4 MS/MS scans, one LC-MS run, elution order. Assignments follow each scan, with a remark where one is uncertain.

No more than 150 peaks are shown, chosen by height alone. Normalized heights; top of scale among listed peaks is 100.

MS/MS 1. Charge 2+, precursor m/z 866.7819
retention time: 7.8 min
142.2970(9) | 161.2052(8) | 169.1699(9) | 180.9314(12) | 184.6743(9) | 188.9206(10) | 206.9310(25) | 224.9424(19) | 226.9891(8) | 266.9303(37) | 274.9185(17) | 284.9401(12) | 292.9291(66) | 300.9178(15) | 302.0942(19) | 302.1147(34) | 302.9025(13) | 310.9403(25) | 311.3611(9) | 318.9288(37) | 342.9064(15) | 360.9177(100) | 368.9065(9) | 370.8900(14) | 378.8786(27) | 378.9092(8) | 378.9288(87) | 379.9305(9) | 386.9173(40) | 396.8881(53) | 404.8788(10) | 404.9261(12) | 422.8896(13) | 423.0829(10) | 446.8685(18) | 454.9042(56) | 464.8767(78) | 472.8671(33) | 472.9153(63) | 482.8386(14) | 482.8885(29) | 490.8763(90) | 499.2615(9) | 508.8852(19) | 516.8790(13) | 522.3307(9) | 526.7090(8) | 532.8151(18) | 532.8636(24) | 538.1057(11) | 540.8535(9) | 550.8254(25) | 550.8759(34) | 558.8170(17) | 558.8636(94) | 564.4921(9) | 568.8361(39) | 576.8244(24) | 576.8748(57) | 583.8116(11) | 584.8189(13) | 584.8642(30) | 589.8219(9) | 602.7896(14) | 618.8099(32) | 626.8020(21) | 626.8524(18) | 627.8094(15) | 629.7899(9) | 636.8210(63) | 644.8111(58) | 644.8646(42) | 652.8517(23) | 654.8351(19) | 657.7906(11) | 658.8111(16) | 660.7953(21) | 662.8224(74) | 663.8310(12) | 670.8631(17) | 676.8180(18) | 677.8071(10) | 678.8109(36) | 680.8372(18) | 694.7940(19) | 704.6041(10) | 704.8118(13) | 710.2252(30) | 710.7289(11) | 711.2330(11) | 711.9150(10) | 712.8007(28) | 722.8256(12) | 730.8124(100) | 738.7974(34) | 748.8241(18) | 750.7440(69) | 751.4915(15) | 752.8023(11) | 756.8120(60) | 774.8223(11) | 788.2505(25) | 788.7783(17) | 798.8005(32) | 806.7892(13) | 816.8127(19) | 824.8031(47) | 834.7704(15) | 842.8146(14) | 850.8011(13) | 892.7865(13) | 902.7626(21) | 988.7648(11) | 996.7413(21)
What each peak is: none made
Peptide call: unknown

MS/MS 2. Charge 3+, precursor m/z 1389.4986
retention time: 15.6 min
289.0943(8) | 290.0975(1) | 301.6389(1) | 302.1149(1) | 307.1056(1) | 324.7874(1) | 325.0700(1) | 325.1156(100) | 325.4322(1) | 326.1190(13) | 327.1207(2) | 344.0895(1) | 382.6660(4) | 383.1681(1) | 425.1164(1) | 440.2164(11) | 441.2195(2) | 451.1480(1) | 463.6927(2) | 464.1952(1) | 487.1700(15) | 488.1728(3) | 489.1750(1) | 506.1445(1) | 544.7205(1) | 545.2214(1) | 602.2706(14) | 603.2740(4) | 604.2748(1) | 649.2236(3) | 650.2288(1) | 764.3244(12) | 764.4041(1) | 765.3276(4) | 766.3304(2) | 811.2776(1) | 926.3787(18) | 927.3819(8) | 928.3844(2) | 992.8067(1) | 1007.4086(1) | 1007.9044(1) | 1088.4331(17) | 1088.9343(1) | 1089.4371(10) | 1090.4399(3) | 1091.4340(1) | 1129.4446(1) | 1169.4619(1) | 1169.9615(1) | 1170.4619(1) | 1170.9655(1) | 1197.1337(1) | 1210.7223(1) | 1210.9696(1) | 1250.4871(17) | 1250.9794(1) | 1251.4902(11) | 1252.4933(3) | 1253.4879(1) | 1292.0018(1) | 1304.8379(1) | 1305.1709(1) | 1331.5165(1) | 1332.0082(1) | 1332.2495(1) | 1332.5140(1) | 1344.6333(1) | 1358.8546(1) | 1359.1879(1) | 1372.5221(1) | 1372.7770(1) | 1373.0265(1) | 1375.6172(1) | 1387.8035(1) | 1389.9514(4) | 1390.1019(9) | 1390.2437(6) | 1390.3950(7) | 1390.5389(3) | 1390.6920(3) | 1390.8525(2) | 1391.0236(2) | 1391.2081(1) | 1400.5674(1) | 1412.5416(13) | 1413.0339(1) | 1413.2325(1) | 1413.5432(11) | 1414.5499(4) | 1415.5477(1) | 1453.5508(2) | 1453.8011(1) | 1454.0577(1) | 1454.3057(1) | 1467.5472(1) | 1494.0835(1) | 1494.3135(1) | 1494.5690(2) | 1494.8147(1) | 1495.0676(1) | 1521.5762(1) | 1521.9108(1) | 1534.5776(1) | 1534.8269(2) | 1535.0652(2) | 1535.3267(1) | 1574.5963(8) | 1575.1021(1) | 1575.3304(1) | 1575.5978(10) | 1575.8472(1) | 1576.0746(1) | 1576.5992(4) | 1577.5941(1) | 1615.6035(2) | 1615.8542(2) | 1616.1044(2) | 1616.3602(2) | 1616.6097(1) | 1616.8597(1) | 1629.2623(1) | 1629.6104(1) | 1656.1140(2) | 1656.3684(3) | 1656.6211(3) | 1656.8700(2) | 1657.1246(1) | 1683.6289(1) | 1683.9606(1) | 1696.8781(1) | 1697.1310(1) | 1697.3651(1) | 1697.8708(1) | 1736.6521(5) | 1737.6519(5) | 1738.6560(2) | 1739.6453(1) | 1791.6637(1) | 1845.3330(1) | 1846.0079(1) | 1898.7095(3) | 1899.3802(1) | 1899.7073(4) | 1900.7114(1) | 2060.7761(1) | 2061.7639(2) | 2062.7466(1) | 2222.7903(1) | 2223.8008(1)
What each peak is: none made
Peptide call: unknown

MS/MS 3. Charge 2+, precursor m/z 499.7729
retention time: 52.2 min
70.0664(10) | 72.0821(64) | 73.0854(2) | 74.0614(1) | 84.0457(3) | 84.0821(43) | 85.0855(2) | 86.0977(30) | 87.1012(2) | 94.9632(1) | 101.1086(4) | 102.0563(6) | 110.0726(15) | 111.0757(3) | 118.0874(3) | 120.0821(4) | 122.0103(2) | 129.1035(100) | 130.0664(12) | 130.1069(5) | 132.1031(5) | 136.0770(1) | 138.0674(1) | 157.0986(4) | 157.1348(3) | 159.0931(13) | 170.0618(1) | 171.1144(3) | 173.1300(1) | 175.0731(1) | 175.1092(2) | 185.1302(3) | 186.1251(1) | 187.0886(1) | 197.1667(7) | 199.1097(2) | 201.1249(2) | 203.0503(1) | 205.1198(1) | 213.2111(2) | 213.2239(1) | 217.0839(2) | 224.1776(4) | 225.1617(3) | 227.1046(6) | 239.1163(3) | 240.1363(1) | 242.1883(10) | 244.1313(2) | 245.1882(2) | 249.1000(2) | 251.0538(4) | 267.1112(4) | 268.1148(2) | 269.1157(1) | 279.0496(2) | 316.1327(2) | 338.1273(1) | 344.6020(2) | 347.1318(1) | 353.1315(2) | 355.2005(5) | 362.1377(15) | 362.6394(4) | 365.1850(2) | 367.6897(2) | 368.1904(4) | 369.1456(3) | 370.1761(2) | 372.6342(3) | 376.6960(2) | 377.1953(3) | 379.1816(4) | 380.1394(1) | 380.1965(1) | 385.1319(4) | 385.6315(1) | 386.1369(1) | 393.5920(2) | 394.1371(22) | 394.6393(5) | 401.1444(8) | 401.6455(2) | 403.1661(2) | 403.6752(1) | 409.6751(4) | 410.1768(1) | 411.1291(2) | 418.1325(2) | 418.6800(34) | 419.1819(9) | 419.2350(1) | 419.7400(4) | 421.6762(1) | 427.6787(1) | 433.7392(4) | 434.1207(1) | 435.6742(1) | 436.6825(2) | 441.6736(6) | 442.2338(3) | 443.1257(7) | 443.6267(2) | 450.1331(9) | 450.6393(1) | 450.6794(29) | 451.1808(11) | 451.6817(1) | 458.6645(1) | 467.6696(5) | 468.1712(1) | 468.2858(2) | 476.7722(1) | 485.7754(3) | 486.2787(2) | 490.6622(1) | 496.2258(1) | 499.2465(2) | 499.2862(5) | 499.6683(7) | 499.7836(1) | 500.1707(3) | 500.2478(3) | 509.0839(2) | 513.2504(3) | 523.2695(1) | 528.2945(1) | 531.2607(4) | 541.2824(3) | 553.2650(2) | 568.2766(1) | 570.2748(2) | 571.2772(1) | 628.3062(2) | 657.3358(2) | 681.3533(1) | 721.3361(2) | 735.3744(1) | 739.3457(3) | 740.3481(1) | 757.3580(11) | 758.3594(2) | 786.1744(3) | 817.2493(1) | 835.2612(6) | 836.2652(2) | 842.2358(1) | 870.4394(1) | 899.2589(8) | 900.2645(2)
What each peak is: none made
Peptide call: no confident match

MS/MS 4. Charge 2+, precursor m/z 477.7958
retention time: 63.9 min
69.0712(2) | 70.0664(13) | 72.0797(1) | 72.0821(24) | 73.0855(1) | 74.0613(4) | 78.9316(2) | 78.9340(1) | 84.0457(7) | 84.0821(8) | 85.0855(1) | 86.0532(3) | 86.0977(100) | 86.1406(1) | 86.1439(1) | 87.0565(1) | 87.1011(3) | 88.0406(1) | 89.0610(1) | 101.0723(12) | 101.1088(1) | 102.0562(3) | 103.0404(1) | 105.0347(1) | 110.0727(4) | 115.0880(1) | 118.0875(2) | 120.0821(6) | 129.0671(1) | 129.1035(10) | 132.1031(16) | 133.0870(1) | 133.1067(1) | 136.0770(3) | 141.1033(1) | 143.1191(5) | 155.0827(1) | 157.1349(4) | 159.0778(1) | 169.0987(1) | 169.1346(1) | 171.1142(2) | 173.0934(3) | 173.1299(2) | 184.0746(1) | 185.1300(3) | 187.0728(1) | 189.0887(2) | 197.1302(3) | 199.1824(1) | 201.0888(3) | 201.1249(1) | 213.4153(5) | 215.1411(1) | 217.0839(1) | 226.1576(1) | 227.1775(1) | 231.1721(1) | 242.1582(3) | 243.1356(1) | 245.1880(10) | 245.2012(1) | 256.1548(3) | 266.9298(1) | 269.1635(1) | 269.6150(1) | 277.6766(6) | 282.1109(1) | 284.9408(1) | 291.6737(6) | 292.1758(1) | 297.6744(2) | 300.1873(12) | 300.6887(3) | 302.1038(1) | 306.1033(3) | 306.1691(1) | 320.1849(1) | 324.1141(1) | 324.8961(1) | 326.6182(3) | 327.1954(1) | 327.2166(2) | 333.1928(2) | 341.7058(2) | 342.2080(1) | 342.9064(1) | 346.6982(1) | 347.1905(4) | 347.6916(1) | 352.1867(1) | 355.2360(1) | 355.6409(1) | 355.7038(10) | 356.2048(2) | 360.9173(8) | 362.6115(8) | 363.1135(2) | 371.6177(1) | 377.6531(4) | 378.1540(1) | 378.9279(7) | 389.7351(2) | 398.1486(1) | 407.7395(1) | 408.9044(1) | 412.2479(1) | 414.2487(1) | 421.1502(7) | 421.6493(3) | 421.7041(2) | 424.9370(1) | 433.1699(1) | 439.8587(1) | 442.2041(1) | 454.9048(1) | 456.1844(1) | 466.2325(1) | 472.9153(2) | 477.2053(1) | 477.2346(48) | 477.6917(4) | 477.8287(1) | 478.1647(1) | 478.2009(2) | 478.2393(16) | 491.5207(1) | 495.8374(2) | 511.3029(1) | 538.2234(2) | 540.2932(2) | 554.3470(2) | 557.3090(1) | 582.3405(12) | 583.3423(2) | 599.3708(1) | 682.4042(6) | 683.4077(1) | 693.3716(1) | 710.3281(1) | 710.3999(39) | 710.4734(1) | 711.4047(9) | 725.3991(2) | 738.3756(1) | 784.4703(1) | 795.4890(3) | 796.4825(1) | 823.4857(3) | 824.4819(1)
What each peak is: y1 132.10, y2 245.19, y7 784.47, b2 171.11, b3 327.22, b4 414.25, b5 511.30, b5++ 256.15, b6 582.34, b6++ 291.67, b7 710.40, b7++ 355.70, b8 823.49, b8++ 412.25, y2-H2O 227.18, y3-H2O 355.24, b7-NH3 693.37, b7-H2O++ 346.70, b7-NH3++ 347.19, a2 143.12, a6 554.35, a7 682.40, a8 795.49, internal PA-CO 141.10, internal PA 169.10, P immonium 70.07, V immonium 72.08, Q-NH3 immonium 84.05, L/I immonium 86.10, Q immonium 101.07, V immonium 13C 73.09, y1 13C 133.11, b6++ 13C 292.18, b7-NH3++ 13C 347.69, b7++ 13C 356.20, b6 13C 583.34, a7 13C 683.41, b7 13C 711.40, a8 13C 796.48, b8 13C 824.48
Peptide call: AVRSPAQIL
ID confidence: 90%
Chemical formula: C42H75N13O12
Monoisotopic mass: 953.5658 Da
Share of listed intensity explained: 51%
Cleavages seen: 7 of 8

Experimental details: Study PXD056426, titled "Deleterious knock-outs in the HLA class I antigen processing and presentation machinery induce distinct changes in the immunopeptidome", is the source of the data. Source organism: Homo sapiens. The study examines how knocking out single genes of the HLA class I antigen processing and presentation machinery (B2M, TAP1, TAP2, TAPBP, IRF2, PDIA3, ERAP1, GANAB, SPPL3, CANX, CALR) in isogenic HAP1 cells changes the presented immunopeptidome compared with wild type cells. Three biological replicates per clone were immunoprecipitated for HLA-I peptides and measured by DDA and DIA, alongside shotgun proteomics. HLA-I complexes immunoprecipitated with cross-linked W6/32 antibody from 10^8 cells, C18 desalting, iRT spike-in; Easy-nLC 1200 with 450 mm C18 column, 120 min gradient, Q Exactive HF-X, DDA Top20 and DIA. Sample conditions: strain: HAP1; material: cultured cells; extract: HLA class I immunopeptides (W6/32 immunoprecipitation). Enzyme field: none; sample not digested. Fragmentation mode: HCD.